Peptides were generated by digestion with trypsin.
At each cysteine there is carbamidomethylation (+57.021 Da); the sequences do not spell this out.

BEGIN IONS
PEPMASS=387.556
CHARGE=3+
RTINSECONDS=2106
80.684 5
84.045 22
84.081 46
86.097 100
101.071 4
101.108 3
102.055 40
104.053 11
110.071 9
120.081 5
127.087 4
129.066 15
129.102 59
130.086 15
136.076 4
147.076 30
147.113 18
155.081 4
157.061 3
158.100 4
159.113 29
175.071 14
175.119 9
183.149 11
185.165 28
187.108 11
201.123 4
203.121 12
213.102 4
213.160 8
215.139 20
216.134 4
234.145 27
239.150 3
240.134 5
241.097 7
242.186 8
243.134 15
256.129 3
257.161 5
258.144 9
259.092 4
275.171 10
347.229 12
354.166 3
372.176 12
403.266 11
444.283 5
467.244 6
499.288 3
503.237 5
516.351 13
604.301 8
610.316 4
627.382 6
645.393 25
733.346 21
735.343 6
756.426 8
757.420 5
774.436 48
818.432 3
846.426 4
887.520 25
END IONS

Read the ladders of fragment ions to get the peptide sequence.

Taking the precursor at m/z 387.556 with its charge of 3+, we get a neutral mass of 1159.646 Da.

y-ion series, C-terminus onward, starting at 19.018 (water plus a proton):
y1 147.113: +128.095 = K
y2 275.171: +128.058 = Q
y3 403.266: +128.095 = K
y4 516.351: +113.085 = L/I
y5 645.393: +129.042 = E
y6 774.436: +129.043 = E
y7 887.520: +113.084 = L/I
Taking the last y ion from MH+ leaves 273.13 = possibly C(+57.02) + L/I

That gives [273.13 Da]LEELKQK; these steps do not settle the rest. Any L could be I.

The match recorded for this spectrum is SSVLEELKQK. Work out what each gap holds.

273.13 = SSV (calculated 273.132)
Total: 1159.645 Da calculated, 1159.646 Da from the precursor.

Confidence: 99%
Fragment assignments:
147.113,y1
275.171,y2
403.266,y3
516.351,y4
645.393,y5
774.436,y6
887.520,y7
175.071,b2
129.102,y1-H2O
130.086,y1-NH3
257.161,y2-H2O
258.144,y2-NH3
627.382,y5-H2O
756.426,y6-H2O
157.061,b2-H2O
256.129,b3-H2O
147.076,a2
354.166,internal-LEE-H2O
372.176,internal-LEE
499.288,internal-ELKQ
84.045,immonium E-H2O
84.081,immonium K-NH3
86.097,immonium L/I
101.071,immonium Q
101.108,immonium K
102.055,immonium E